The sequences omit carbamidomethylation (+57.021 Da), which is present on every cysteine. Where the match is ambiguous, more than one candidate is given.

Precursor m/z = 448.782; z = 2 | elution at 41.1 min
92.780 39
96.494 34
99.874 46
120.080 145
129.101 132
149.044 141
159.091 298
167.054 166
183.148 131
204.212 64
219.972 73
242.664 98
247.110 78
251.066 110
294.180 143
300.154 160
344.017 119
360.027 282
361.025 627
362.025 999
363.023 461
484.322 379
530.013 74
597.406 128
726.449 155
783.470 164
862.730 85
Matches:
1. LGELPVLR 98%
Mods: none
Elemental formula: C41H73N11O11
Explained intensity: 20%
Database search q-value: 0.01
Peak identities: y4²⁺ = 242.664; b3 = 300.154; y4 = 484.322; y5 = 597.406; y6 = 726.449; y7 = 783.470

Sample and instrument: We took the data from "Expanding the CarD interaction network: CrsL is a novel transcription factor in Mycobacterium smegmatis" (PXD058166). Sample species: Mycolicibacterium smegmatis. Conditions of this sample: material: cells; genotype: CarD-FLAG; treatment: anhydrotetracycline induction; dose: 1 ng/mL anhydrotetracycline; time: stationary phase (24 h); medium: Middlebrook 7H9 with 0.2% glycerol and 0.05% Tween 80; extract: anti-FLAG immunoprecipitation eluate. Proteolytic enzyme: trypsin. The measurements used Orbitrap Fusion Lumos as the mass spectrometer and HCD for fragmentation.